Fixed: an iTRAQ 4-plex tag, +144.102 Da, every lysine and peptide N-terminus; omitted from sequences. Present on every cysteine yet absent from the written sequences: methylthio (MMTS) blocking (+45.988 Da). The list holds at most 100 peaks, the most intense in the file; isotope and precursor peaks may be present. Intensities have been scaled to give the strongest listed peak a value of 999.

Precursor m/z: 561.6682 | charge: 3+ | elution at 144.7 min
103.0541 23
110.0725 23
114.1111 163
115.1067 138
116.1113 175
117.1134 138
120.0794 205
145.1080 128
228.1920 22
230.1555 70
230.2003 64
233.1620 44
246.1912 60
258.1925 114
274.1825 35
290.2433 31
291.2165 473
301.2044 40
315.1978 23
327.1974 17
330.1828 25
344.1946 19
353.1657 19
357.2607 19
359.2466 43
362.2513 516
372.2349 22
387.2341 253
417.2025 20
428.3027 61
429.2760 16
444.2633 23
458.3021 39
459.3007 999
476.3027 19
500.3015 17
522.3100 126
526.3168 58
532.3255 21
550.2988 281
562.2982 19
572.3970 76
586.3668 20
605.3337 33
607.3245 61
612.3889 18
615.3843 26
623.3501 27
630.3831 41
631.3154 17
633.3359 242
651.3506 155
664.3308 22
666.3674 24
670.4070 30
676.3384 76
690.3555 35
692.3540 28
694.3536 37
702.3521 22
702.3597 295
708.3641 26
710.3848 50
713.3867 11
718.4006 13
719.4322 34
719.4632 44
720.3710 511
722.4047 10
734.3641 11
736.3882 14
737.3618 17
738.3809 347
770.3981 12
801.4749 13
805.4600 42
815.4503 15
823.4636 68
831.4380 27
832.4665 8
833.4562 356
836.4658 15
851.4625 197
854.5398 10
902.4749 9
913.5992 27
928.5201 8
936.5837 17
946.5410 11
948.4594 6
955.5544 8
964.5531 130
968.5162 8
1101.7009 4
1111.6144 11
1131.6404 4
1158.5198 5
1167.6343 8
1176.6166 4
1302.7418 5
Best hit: LEYTSLLFIPAK (confidence 99%)
Mass error: -4.2 ppm
Share of listed intensity explained: 76%
Backbone bonds with an ion: 11 of 11
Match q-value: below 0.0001
Taxon: Acidithiobacillus ferrooxidans
Marked peaks: y(3)+ 459.3007 | y(2)+ 362.2513 | b(5)-H2O+ 720.3710 | y(1)+ 291.2165 | b(6)-H2O+ 833.4562 | b(5)+ 738.3809 | b(3)+ 550.2988 | b(2)+ 387.2341 | b(4)-H2O+ 633.3359 | imm F 120.0794 | b(6)+ 851.4625 | reporter 116.1113 | reporter 114.1111 | b(4)+ 651.3506 | reporter 115.1067 | reporter 117.1134 | b(7)+ 964.5531 | whole tag 145.1080 | a(3)+ 522.3100 | b(1)+ 258.1925 | y(4)+ 572.3970 | y(3)++ 230.1555 | a(6)+ 823.4636 | a(1)+ 230.2003 | a(5)+ 710.3848 | y(5)+ 719.4632 | a(2)+ 359.2466 | a(4)+ 623.3501 | b(7)-H2O+ 946.5410 | b(8)+ 1111.6144

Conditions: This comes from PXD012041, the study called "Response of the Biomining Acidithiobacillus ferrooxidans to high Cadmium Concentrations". The biological material was derived from Acidithiobacillus ferrooxidans ATCC 53993. The study asks how the biomining acidophile Acidithiobacillus ferrooxidans ATCC 53993 copes with high cadmium concentrations. Cells grown without cadmium, cells adapted to 100 mM CdSO4 and cells given a 60 min shock in 75 mM CdSO4 were compared by iTRAQ 4-plex quantitative proteomics. The three labelled samples were pooled into one mix, which was injected three times as technical replicates. The sample: strain: ATCC 53993; material: cells; itraq mix: control (114), adapted to 100 mM CdSO4 (115), 60 min shock in 75 mM CdSO4 (116). Proteins were subjected to digestion with trypsin. Tandem mass spectra were obtained on TripleTOF 5600.